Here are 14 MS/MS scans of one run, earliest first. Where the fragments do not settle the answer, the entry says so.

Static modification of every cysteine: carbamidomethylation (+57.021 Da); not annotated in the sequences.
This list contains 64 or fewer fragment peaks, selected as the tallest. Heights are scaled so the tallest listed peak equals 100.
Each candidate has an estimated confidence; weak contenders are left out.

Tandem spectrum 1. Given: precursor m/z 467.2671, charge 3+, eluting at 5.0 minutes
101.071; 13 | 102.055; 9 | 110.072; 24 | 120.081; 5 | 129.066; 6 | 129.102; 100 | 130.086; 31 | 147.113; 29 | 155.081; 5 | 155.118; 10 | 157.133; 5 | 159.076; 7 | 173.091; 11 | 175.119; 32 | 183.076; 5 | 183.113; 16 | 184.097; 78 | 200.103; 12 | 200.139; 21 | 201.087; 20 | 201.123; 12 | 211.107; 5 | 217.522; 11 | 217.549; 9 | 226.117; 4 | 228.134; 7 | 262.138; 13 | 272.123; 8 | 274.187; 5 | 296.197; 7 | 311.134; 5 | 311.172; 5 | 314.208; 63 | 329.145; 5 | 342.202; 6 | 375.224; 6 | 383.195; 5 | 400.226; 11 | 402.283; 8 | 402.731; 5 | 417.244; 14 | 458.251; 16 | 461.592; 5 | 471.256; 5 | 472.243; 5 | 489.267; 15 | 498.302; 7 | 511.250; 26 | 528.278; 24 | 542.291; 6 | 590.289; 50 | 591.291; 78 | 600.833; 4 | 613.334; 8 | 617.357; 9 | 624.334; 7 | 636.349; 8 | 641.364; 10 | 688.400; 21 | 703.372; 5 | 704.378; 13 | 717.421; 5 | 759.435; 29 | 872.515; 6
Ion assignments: y1 (147.113), y2 (262.138), y3 (375.224), y4 (489.267), y5 (617.357), y6 (688.400), y7 (759.435), y8 (872.515), y11^2 (600.833), y12^2 (636.349), b2 (200.139), b5 (528.278), b6 (641.364), y1-18 (129.102), y1-17 (130.086), y4-18 (471.256), y4-17 (472.243), b2-17 (183.113), b3-18 (311.172), b4-17 (383.195), b5-17 (511.250), b6-17 (624.334), parent-17^3 (461.592), AEA internal (272.123), EAQ-18 internal (311.134), EAQ internal (329.145), imm. Q (101.071), imm. E (102.055)
Best hit: KAEAQIAAKNLDK
Assignment confidence: confident, 99%
Explained intensity: 43%

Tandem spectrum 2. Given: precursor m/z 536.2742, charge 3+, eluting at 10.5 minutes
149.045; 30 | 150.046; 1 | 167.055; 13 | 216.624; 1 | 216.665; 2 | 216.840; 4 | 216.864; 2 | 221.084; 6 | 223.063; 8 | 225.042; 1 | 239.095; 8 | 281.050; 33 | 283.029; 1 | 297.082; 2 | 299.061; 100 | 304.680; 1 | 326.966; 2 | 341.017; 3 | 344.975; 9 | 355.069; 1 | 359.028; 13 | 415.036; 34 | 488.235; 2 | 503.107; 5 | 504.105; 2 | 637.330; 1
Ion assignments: y4 (488.235), b5 (637.330)
Best hit: K(succ)HSAILASPNPDEK
Assignment confidence: possible, 55%

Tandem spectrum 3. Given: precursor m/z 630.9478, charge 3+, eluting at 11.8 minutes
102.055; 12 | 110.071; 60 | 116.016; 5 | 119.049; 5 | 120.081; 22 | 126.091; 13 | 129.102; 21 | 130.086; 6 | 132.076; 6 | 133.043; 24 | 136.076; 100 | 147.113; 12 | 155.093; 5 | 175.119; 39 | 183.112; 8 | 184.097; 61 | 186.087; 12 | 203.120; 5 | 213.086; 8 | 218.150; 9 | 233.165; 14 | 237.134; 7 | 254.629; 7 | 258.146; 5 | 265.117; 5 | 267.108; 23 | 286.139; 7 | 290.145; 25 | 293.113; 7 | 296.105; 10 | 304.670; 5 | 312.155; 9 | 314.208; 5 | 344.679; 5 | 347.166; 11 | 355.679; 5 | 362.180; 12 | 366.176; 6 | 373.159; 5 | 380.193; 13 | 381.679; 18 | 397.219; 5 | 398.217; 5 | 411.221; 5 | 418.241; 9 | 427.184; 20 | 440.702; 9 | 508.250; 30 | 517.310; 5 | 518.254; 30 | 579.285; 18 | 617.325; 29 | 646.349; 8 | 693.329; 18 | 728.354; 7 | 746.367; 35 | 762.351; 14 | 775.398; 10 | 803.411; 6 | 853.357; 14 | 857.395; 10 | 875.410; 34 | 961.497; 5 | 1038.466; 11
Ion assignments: y1 (175.119), y2 (290.145), y3 (518.254), y4 (617.325), y5 (746.367), y6 (875.410), y7 (1038.466), b2 (267.108), b3 (380.193), b4 (508.250), b4^2 (254.629), b5 (579.285), b6 (693.329), b6^2 (347.166), b7 (853.357), b7^2 (427.184), y5-18 (728.354), y6-18 (857.395), b3-18 (362.180), AN internal (186.087), YE-28 internal (265.117), YE internal (293.113), imm. E (102.055), imm. H (110.071), imm. C(cam) (133.043), imm. Y (136.076)
Best hit: HELQANCYEEVK(succ)DR
Assignment confidence: confident, 99%
Explained intensity: 62%

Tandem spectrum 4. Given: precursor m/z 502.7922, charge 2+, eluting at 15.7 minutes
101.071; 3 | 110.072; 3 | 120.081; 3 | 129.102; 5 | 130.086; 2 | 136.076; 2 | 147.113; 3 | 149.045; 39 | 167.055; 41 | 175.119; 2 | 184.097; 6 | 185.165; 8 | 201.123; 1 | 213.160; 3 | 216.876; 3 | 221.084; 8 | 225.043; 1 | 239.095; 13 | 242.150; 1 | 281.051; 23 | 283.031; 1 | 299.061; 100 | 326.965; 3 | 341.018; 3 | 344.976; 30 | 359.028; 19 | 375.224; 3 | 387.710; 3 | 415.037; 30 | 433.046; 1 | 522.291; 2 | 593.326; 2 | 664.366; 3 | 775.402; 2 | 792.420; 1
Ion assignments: y1 (147.113), y2 (375.224), y3 (522.291), y4 (593.326), y5 (664.366), y6 (792.420), b2 (213.160), y1-18 (129.102), y1-17 (130.086), y6-17 (775.402), a2 (185.165), imm. Q (101.071), imm. F (120.081)
Best hit: VLQAAFK(succ)K
Assignment confidence: probable, 90%
Explained intensity: 10%

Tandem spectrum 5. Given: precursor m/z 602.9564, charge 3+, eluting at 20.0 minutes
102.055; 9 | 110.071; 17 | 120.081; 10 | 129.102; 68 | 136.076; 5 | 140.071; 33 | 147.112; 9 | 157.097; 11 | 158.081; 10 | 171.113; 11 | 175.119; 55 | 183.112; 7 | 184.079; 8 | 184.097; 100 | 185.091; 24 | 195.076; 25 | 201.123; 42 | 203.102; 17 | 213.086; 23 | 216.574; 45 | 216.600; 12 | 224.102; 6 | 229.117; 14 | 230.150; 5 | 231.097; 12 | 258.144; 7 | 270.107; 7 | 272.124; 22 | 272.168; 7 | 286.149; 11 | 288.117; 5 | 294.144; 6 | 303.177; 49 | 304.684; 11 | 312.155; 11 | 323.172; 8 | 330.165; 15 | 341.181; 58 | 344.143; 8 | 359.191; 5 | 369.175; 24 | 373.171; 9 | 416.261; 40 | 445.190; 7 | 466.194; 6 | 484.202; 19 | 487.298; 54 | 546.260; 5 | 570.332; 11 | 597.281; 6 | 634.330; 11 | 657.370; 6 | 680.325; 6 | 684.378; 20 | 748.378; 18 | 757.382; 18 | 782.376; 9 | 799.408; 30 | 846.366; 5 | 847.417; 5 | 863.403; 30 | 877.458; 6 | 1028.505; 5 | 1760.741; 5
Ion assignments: y1 (175.119), y2 (303.177), y3 (416.261), y4 (487.298), y5 (634.330), y6 (748.378), y7 (863.403), y8^2 (546.260), b2 (231.097), b3 (288.117), y2-17 (286.149), y5-64 (570.332), y6-64 (684.378), y7-64 (799.408), b2-18 (213.086), b3-18 (270.107), b4-18 (369.175), b5-18 (484.202), a1 (102.055), a2 (203.102), parent-17^3 (597.281), TGV internal (258.144), GVD internal (272.124), DLT-18 internal (312.155), DLT internal (330.165), TGVD internal (373.171), TK(succ)D internal (445.190)
Best hit: ETGVDLTK(succ)DNM(ox)ALQR
Assignment confidence: confident, 99%
Explained intensity: 45%

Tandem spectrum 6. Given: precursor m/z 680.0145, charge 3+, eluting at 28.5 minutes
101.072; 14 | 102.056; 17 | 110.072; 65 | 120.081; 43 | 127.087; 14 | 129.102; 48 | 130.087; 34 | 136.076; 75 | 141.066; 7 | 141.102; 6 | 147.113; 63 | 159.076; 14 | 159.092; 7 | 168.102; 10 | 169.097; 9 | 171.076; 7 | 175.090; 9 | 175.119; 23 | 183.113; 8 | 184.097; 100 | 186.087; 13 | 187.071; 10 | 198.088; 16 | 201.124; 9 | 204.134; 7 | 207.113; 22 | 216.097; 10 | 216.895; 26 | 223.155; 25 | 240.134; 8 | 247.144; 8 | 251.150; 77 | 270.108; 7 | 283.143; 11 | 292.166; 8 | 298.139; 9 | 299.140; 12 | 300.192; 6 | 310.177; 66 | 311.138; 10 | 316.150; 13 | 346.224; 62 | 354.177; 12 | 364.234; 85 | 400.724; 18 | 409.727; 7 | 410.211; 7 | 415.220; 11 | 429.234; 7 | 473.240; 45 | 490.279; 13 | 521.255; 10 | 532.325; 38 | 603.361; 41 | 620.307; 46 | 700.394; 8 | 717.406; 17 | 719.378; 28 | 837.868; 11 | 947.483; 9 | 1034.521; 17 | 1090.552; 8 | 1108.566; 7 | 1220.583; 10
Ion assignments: y1 (147.113), y2 (310.177), y3 (473.240), y4 (620.307), y5 (719.378), y6 (947.483), y7 (1034.521), y9 (1220.583), b2 (251.150), b3 (364.234), b5 (532.325), b6 (603.361), b7 (717.406), b8^2 (409.727), y1-18 (129.102), y1-17 (130.087), y2-18 (292.166), b3-18 (346.224), b8-18^2 (400.724), b9-18^2 (429.234), a2 (223.155), TG-18 internal (141.066), PA-28 internal (141.102), TG internal (159.076), PA internal (169.097), AN internal (186.087), GE internal (187.071), NT-18 internal (198.088), NT internal (216.097), PAA internal (240.134), VF internal (247.144), FY-28 internal (283.143), SK(succ)-18 internal (298.139), FY internal (311.138), SK(succ) internal (316.150), PAAN internal (354.177), VFY internal (410.211), SK(succ)V internal (415.220), imm. E (102.056), imm. H (110.072), imm. F (120.081), imm. Y (136.076)
Best hit: HLIPAANTGESK(succ)VFYYK
Assignment confidence: confident, 99%
Explained intensity: 77%

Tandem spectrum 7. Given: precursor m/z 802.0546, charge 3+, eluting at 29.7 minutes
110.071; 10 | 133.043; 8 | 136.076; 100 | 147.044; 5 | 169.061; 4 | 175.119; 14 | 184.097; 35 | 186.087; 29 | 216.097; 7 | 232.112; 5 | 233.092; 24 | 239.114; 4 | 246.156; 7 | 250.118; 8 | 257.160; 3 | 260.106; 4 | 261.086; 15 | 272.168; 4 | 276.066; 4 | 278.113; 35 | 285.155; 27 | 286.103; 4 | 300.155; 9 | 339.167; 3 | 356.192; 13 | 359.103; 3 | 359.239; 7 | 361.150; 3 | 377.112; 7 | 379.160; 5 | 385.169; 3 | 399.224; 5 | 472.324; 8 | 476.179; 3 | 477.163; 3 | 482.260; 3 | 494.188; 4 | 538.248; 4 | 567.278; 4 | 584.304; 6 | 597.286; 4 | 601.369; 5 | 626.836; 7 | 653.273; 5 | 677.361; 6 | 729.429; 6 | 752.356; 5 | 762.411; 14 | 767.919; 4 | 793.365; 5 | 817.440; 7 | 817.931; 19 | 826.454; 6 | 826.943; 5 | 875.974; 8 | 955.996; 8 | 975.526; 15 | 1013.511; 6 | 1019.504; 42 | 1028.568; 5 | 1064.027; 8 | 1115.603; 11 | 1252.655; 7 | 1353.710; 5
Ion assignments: y1 (175.119), y2 (246.156), y3 (359.239), y4 (472.324), y5 (601.369), y6 (729.429), y8 (1028.568), y9 (1115.603), y10 (1252.655), y10^2 (626.836), y11 (1353.710), y11^2 (677.361), y13^2 (762.411), y15^2 (875.974), y16^2 (955.996), y17^2 (1013.511), y18^2 (1064.027), b2 (278.113), b3 (379.160), b4 (494.188), y14-18^2 (817.440), y14-17^2 (817.931), b2-18 (260.106), b2-17 (261.086), b3-18 (361.150), b4-18 (476.179), b4-17 (477.163), a2 (250.118), QG internal (186.087), NT internal (216.097), TH internal (239.114), DC internal (276.066), VQG internal (285.155), K(succ)A internal (300.155), TDC-18 internal (359.103), TDC internal (377.112), imm. H (110.071), imm. C(cam) (133.043), imm. Y (136.076)
Best hit: YNTDCVQGLTHSK(succ)AQEILAR
Assignment confidence: confident, 99%
Explained intensity: 68%

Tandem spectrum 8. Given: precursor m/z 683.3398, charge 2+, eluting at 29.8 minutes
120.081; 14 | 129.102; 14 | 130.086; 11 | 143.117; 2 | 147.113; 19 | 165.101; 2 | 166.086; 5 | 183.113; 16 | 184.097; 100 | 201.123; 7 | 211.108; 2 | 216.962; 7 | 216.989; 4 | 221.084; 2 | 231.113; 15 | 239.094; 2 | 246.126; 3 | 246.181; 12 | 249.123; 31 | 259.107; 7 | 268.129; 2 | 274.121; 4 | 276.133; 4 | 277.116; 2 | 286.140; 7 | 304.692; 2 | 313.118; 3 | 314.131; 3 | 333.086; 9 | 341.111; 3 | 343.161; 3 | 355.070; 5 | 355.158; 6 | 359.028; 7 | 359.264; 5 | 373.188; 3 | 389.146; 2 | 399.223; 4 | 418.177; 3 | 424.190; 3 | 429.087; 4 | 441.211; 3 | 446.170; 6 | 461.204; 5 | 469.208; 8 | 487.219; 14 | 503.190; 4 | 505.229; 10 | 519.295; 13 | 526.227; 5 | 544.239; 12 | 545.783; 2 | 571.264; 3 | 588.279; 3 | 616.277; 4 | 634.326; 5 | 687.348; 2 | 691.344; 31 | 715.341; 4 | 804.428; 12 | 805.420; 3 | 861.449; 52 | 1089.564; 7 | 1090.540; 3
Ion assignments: y1 (147.113), y2 (246.181), y3 (359.264), y4 (519.295), y5 (634.326), y6 (691.344), y7 (804.428), y8 (861.449), y9 (1089.564), b2 (277.116), b3 (505.229), y1-18 (129.102), y1-17 (130.086), b2-18 (259.107), b3-18 (487.219), b4-18 (544.239), a2 (249.123), CL-28 internal (246.126), CL internal (274.121), K(succ)G internal (286.140), GDC internal (333.086), GLGD internal (343.161), CLV internal (373.188), DCL internal (389.146), K(succ)GL internal (399.223), LGDC internal (446.170), imm. F (120.081)
Best hit: EFK(succ)GLGDCLVK
Assignment confidence: confident, 99%
Explained intensity: 55%

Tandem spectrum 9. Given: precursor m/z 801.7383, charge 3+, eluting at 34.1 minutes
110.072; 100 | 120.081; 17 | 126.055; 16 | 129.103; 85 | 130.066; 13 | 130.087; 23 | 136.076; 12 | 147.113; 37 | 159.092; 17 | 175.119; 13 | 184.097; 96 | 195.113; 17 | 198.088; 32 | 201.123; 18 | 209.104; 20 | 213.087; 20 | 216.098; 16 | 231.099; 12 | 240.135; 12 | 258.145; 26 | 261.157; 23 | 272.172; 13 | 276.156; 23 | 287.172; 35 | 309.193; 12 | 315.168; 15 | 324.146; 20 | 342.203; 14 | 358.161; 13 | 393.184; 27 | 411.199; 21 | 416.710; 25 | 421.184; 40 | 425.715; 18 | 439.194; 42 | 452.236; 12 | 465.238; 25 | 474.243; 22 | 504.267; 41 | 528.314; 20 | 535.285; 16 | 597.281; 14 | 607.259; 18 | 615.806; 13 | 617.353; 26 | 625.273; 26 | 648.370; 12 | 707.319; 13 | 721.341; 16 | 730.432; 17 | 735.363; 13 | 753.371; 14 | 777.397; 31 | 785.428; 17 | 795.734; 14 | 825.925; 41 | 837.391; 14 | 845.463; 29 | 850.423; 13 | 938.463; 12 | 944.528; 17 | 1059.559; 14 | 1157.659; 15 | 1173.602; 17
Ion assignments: y1 (147.113), y2 (276.156), y3 (504.267), y4 (617.353), y5 (730.432), y6 (845.463), y7 (944.528), y8 (1059.559), y9 (1173.602), y12^2 (777.397), y13^2 (825.925), b2 (231.099), b4 (439.194), b5 (625.273), b6 (753.371), b7 (850.423), b7^2 (425.715), b8^2 (474.243), b10^2 (615.806), b14^2 (837.391), y1-18 (129.103), y1-17 (130.087), y2-18 (258.145), b2-18 (213.087), b4-18 (421.184), b5-18 (607.259), b6-18 (735.363), b7-18^2 (416.710), b8-18^2 (465.238), b12-18^2 (721.341), a4 (411.199), a5 (597.281), parent-18^3 (795.734), PP internal (195.113), AH internal (209.104), HW internal (324.146), LK(succ) internal (342.203), K(succ)E internal (358.161), PPPWND internal (707.319), imm. H (110.072), imm. W (159.092)
Best hit: ETAHWKPPPWNDVDILK(succ)EK
Assignment confidence: confident, 99%
Explained intensity: 68%

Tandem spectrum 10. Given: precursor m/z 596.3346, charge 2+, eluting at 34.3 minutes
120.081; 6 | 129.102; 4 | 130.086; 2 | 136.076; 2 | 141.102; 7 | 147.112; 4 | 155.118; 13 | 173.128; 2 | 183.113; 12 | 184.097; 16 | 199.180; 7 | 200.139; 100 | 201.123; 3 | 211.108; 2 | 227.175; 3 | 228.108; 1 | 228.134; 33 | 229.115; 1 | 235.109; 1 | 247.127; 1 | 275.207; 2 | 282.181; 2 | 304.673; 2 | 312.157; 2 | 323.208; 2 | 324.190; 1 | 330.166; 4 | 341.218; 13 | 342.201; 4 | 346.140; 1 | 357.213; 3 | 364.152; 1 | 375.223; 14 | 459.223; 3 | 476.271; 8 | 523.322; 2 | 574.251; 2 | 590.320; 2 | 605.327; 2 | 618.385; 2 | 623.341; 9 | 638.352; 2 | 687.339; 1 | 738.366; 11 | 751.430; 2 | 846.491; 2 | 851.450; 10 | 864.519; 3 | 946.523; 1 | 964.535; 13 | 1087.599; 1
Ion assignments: y1 (147.112), y2 (375.223), y3 (476.271), y4 (623.341), y5 (738.366), y6 (851.450), y7 (964.535), b2 (228.134), b3 (341.218), y1-18 (129.102), y1-17 (130.086), y2-18 (357.213), y4-18 (605.327), y7-18 (946.523), b2-17 (211.108), b3-18 (323.208), b3-17 (324.190), a2 (200.139), IL-28 internal (199.180), IL internal (227.175), TK(succ)-18 internal (312.157), TK(succ) internal (330.166), LID internal (342.201), DFT-18 internal (346.140), DFT internal (364.152), imm. F (120.081)
Best hit: NILIDFTK(succ)K
Assignment confidence: confident, 99%
Explained intensity: 75%

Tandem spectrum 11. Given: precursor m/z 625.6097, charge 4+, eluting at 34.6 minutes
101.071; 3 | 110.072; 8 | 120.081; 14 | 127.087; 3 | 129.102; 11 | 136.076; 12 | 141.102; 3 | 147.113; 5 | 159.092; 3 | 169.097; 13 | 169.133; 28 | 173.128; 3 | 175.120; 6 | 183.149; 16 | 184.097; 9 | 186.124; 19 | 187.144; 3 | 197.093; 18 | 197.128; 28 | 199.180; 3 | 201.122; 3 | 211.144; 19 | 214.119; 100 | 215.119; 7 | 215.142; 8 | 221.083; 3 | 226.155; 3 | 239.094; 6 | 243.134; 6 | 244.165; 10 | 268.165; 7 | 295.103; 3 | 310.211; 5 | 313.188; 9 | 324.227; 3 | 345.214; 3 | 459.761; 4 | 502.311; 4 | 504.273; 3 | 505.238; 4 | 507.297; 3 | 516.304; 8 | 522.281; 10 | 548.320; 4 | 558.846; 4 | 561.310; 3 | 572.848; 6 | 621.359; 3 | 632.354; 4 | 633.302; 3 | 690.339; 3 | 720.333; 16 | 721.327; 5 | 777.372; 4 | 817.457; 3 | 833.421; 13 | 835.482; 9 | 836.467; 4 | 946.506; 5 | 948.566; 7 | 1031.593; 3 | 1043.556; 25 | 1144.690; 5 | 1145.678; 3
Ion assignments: y1 (147.113), y2 (244.165), y3 (345.214), y4 (505.238), y5 (633.302), y6 (720.333), y7 (833.421), y8 (946.506), y9 (1043.556), y9^2 (522.281), b2 (214.119), b3 (313.188), y1-18 (129.102), y2-18 (226.155), b2-17 (197.093), a2 (186.124), VP-28 internal (169.133), IS-28 internal (173.128), IP-28 internal (183.149), VP internal (197.128), IS internal (201.122), IP internal (211.144), PVI internal (310.211), IIP internal (324.227), PVIGGH internal (561.310), imm. Q (101.071), imm. H (110.072)
Best hit: VNVPVIGGHAGKTIIPLISQCTPK
Assignment confidence: probable, 90%
Explained intensity: 66%

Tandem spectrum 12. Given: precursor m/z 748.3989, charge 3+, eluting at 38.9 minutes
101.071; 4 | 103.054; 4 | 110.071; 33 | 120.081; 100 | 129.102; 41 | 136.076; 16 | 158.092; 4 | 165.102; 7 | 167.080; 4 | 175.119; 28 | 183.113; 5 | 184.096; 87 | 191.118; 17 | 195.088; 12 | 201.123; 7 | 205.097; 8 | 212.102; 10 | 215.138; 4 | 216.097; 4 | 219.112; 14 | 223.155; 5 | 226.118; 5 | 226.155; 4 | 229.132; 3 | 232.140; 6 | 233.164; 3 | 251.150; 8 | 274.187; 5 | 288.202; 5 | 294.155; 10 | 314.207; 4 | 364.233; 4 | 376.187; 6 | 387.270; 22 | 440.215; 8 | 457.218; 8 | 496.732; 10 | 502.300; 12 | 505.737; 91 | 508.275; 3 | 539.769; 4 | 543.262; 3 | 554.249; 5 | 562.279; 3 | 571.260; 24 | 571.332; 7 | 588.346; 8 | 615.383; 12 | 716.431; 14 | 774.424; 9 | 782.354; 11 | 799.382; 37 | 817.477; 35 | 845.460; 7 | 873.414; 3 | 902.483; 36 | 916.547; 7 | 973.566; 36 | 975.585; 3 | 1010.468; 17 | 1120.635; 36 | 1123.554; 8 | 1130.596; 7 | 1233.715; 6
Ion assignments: y1 (175.119), y2 (274.187), y3 (387.270), y4 (502.300), y5 (615.383), y6 (716.431), y7 (817.477), y8 (916.547), y9 (973.566), y10 (1120.635), y11 (1233.715), b2 (195.088), b3 (294.155), b4 (457.218), b5 (571.260), b7 (782.354), b8 (1010.468), b8^2 (505.737), b9 (1123.554), b9^2 (562.279), y1-17 (158.092), b8-18^2 (496.732), VT-18 internal (183.113), VT internal (201.123), FG internal (205.097), NP internal (212.102), TL internal (215.138), PNK(succ) internal (440.215), imm. H (110.071), imm. F (120.081), imm. Y (136.076)
Best hit: HGVYNPNK(succ)IFGVTTLDIVR
Assignment confidence: confident, 99%
Explained intensity: 62%

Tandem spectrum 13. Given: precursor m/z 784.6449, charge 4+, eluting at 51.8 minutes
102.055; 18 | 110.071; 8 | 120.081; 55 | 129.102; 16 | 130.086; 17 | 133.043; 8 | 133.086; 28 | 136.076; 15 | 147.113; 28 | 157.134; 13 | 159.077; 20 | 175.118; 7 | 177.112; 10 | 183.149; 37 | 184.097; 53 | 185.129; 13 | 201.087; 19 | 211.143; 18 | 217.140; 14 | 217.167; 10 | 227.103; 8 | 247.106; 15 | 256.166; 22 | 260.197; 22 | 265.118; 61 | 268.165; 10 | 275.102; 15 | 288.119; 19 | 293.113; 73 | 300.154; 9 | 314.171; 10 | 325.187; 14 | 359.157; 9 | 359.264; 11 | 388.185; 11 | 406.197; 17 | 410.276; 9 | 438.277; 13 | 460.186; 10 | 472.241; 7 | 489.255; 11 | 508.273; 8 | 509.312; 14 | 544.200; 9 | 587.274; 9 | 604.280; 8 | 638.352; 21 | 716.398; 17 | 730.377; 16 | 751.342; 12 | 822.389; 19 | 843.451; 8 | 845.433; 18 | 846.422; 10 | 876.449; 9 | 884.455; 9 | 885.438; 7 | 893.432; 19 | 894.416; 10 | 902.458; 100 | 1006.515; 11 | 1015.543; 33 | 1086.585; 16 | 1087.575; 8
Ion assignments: y1 (147.113), y2 (260.197), y3 (359.264), y6 (716.398), y7 (845.433), y8 (902.458), y9 (1015.543), y9^2 (508.273), y10 (1086.585), b2 (293.113), b3 (406.197), b7 (730.377), y1-18 (129.102), y1-17 (130.086), y8-17 (885.438), b2-18 (275.102), b3-18 (388.185), a1 (102.055), a2 (265.118), LA-28 internal (157.134), AS internal (159.077), LP-28 internal (183.149), LA internal (185.129), AE internal (201.087), LP internal (211.143), PIG internal (268.165), SAE internal (288.119), K(succ)A internal (300.154), LAE internal (314.171), PIGG internal (325.187), ASAE internal (359.157), CK(succ)A internal (460.186), imm. F (120.081), imm. C(cam) (133.043), imm. Y (136.076)
Best hit: EYLPIGGLAEFCK(succ)ASAELALGENNEVLK
Assignment confidence: probable, 90%
Explained intensity: 67%

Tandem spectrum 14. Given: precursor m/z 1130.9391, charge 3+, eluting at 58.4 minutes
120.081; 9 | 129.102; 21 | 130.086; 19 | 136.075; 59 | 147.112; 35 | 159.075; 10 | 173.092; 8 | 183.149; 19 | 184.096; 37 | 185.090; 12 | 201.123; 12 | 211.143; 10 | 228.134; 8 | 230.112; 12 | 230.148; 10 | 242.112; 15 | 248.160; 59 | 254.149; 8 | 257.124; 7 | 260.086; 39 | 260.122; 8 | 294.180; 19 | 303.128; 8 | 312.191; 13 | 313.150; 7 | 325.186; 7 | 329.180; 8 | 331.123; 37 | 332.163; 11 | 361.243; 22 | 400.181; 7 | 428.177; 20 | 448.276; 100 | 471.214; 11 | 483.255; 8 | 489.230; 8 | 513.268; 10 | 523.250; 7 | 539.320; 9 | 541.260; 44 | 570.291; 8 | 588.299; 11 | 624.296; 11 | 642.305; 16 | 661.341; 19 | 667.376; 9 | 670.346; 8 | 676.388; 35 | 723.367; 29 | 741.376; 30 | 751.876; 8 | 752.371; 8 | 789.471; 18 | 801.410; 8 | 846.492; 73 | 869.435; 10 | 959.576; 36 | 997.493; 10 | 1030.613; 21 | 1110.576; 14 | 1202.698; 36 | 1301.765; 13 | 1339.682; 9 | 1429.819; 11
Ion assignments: y1 (147.112), y2 (248.160), y3 (361.243), y4 (448.276), y5 (676.388), y6 (789.471), y7 (846.492), y8 (959.576), y9 (1030.613), y11 (1202.698), y12 (1301.765), y14 (1429.819), b3 (260.086), b4 (331.123), b5 (428.177), b6 (541.260), b7 (642.305), b8 (741.376), b9 (869.435), b10 (997.493), b11 (1110.576), b14 (1339.682), y1-18 (129.102), y1-17 (130.086), y2-18 (230.148), b6-18 (523.250), b7-18 (624.296), b8-18 (723.367), a4 (303.128), a5 (400.181), a6 (513.268), GT internal (159.075), TA internal (173.092), PI-28 internal (183.149), TV internal (201.123), PI internal (211.143), VQ internal (228.134), GTA internal (230.112), SAT-18 internal (242.112), QQ internal (257.124), SAT internal (260.122), PIT-18 internal (294.180), PIT internal (312.191), TVQ internal (329.180), PITVQ internal (539.320), PITVQQ internal (667.376), imm. Y (136.075)
Best hit: SGDAPITVQQLGTAYVSATTGAVATALGLK(succ)SLTK
Assignment confidence: confident, 99%
Explained intensity: 85%

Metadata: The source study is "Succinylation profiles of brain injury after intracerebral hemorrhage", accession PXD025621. Source species: Mus musculus. The study asks how lysine succinylation of brain proteins changes after intracerebral hemorrhage in mice. Hemorrhage was induced by collagenase injection into the left striatum, with saline-injected sham controls. Brain tissue was taken 3 days later for label-free quantitative succinylproteomics, with three biological replicates per group. The sample: strain: C57BL/6; material: brain tissue; treatment: sham (saline injection); time: 3 days after surgery; extract: succinyllysine-enriched peptides. Cleaved with trypsin. The spectra come from Q Exactive HF, and fragmentation was by HCD.